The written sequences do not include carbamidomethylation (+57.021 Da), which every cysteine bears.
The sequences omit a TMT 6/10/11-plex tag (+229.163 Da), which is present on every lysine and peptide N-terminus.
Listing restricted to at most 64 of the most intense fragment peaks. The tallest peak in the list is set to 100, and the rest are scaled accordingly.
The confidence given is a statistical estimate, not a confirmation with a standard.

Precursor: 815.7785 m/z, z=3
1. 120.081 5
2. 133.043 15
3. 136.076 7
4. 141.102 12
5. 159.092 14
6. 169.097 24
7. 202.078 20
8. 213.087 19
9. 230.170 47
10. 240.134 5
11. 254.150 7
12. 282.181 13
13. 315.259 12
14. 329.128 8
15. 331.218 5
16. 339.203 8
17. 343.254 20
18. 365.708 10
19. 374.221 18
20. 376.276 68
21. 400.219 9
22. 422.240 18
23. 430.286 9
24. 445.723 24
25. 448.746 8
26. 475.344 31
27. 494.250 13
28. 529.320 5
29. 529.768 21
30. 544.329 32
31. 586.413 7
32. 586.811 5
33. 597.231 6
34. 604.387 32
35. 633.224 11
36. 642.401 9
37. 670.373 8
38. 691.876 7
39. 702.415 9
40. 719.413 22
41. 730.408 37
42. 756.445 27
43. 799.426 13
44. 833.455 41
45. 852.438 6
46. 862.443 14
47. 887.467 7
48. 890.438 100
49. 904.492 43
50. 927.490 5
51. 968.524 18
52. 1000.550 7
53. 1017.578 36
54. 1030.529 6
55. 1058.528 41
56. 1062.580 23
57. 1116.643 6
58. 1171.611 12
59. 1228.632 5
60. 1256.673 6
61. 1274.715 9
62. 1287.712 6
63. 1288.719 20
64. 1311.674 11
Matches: {"TVNWCPALGTVLANDEVK": "99%"}
Chemical formula: C103[13C]8H179N25[15N]2O32S
Calculated mass: 2444.3139 Da
Error: -0.1 ppm
Intensity explained: 65%
Bonds covered: 16 of 17
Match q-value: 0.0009
Ions assigned: y1 at 376.28; y2 at 475.34; y3 at 604.39; y4 at 719.41; y5 at 833.46; y6 at 904.49; y7 at 1017.58; y8 at 1116.64; y10 at 1274.72; b1 at 331.22; b2 at 430.29; b3 at 544.33; b4 at 730.41; b5 at 890.44; b7 at 1058.53; b8 at 1171.61; b9 at 1228.63; y6-NH3 at 887.47; y7-NH3 at 1000.55; b10-H2O at 1311.67; a4 at 702.42; a5 at 862.44; a7 at 1030.53; int PA-CO at 141.10; int PA at 169.10; int PAL at 282.18; int CPA at 329.13; int PALG at 339.20; immonium C(cam) at 133.04; immonium W at 159.09; whole tag at 230.17

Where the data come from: The material is from Chryseobacterium sp. P567. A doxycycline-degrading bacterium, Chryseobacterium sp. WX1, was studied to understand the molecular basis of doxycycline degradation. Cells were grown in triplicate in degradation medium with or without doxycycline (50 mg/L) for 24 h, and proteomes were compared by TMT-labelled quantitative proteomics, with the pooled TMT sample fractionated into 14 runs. Experimental condition: strain: WX1; material: cells; time: 24 h; medium: doxycycline degradation medium. Protein cleavage by trypsin. Data were collected with HCD fragmentation on Orbitrap Exploris 480.